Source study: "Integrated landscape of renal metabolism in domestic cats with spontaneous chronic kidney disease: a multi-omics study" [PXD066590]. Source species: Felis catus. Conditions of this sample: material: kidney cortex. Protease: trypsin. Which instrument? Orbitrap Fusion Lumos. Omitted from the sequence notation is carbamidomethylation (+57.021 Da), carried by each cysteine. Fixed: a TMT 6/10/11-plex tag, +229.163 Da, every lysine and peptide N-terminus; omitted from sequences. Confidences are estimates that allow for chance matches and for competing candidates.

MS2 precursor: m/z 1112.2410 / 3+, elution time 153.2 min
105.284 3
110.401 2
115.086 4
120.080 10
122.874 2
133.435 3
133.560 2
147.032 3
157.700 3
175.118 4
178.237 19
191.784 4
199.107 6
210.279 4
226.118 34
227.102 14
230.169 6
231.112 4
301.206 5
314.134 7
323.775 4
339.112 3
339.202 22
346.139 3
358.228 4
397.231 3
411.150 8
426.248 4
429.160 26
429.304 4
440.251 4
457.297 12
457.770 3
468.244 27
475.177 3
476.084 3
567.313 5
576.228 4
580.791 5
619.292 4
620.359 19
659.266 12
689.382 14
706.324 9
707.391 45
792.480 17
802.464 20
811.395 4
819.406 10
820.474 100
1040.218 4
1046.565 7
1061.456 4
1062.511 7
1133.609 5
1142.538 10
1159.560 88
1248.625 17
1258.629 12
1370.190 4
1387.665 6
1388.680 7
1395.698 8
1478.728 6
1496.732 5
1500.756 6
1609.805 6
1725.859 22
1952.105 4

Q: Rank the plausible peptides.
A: AGVYSLPESDFTLPQLEVPGWLSSGHYR, probability 99%

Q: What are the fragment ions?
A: 120.080 -> imm F, 175.118 -> y1, 199.107 -> internal PE-CO, 226.118 -> internal PQ, 227.102 -> internal PE, 230.169 -> cleaved tag, 301.206 -> b1, 314.134 -> internal PES, 339.202 -> internal LPQ, 358.228 -> b2, 429.160 -> internal PESD, 429.304 -> a3, 440.251 -> internal TLPQ, 457.297 -> b3, 468.244 -> internal PQLE, 567.313 -> internal PQLEV, 576.228 -> internal PESDF, 619.292 -> y5, 620.359 -> b4, 689.382 -> b5-H2O, 706.324 -> y6, 707.391 -> b5, 792.480 -> a6, 802.464 -> b6-H2O, 819.406 -> y7, 820.474 -> b6, 1046.565 -> b8, 1062.511 -> y9, 1133.609 -> b9, 1142.538 -> y10-NH3, 1159.560 -> y10, 1248.625 -> b10, 1258.629 -> y11, 1387.665 -> y12, 1388.680 -> y12 isotope, 1395.698 -> b11, 1478.728 -> b12-H2O, 1496.732 -> b12, 1500.756 -> y13, 1725.859 -> y15

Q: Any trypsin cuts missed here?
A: No missed sites.

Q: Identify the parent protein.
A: MD-2-related lipid-recognition domain-containing protein (GM2A, A0ABI7ZVF6), residues 142 to 169.

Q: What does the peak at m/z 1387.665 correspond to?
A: The peak at m/z 1387.665 is assigned to y12, which represents the last 12 residues (EVPGWLSSGHYR), charge 1+.

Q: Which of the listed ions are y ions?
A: y1, y5, y6, y7, y9, y10, y11, y12, y13 and y15.